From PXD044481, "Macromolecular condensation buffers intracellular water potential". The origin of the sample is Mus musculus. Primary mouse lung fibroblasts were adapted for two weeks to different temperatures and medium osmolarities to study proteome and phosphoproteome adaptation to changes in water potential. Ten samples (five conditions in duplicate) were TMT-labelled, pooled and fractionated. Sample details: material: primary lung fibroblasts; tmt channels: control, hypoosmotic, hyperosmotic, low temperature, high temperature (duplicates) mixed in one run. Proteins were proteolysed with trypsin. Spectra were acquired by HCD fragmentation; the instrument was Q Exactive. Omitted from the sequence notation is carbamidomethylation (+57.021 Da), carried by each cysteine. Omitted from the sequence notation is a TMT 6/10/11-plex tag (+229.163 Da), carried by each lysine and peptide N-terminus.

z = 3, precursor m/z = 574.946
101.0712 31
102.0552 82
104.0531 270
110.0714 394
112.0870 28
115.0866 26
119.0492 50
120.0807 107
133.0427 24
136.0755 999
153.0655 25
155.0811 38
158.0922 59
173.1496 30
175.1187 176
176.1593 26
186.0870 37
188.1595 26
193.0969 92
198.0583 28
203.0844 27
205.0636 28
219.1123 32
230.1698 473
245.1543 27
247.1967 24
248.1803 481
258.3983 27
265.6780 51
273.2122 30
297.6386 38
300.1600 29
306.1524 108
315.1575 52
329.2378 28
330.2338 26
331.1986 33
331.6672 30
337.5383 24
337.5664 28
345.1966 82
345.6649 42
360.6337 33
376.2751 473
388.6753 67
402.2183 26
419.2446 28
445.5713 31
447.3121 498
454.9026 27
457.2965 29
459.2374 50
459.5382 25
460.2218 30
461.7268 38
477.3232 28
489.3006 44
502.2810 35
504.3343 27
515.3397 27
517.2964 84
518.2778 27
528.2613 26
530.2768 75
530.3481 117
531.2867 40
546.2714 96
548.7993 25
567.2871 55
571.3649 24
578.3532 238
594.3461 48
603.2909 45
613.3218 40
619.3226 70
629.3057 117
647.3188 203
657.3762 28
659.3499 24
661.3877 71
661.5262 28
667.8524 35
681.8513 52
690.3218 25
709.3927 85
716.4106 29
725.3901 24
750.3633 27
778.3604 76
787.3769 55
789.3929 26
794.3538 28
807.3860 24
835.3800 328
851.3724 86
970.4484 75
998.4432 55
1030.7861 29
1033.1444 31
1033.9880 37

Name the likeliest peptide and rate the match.
DNSTMGYM(+15.99)MAK
How sure: 85%
Close rivals: DNSTMGYMM(+15.99)AK 15%
The site of the modification is ambiguous.

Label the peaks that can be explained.
376.2751: y1, 447.3121: y2, 578.3532: y3, 725.3901: y4, 345.1966: b1, 459.2374: b2, 546.2714: b3, 647.3188: b4, 778.3604: b5, 835.3800: b6, 998.4432: b7, 661.3877: y4-CH4SO, 528.2613: b3-H2O, 629.3057: b4-H2O, 518.2778: a3, 619.3226: a4, 750.3633: a5, 807.3860: a6, 970.4484: a7, 203.0844: internal MA, 104.0531: M immonium, 136.0755: Y immonium, 230.1698: whole tag